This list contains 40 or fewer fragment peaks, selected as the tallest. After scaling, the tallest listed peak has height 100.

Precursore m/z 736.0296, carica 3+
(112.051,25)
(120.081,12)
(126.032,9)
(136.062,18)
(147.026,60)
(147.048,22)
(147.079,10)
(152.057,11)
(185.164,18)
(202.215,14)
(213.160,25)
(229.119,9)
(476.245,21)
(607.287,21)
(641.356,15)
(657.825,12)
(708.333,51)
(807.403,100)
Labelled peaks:
mz,ion
185.164,a2
213.160,b2
229.119,internal VE
476.245,y4
607.287,y5
641.356,b6
708.333,y6
807.403,y7
Hits:
* LVVEEAINDDNSVVTMSQNK picked at isotope +1, probability 0.90
Elemental formula: C91H153N25O36S
Backbone bonds with an ion: 6 of 19
Protein match: vesicle-fusing ATPase (A0A913WZ50)
Protein positions: 21-40
Protein's organism: Exaiptasia diaphana
Neutral mass: 2205.067 Da (M+1 peak)

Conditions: Sample: Exaiptasia diaphana. Urea lysis, FASP trypsin/Lys-C digestion, high pH reversed-phase fractionation, TiO2 phosphopeptide enrichment, nanoLC on C18 with Q Exactive HF (DDA) or Orbitrap Fusion Lumos (DIA). Sample details: material: whole anemones; extract: TiO2 phosphopeptide enrichment after high pH fractionation. Protease used: trypsin. The software merged each recognised isotope cluster into one peak at charge 1.